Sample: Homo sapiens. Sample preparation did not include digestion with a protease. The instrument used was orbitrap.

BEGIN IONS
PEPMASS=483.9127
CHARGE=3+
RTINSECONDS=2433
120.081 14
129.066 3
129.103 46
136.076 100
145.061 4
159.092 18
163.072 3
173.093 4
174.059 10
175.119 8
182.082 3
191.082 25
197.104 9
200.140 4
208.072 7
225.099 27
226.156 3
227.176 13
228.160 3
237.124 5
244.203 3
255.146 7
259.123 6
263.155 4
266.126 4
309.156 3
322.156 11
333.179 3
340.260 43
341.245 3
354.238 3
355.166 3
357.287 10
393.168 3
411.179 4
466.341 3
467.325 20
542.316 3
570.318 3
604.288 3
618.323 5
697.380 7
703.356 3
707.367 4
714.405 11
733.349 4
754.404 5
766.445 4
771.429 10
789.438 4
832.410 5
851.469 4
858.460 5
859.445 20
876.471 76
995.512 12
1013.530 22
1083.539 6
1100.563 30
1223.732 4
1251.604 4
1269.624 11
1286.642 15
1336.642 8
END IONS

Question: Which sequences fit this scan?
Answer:
1. LYRHFDETVNR [firm]

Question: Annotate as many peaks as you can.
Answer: immonium F 120.081; immonium Y 136.076; y1+ 175.119; b4+ 570.318; y5+ 618.323; y6+ 733.349; b6+ 832.410; y10+ 1336.642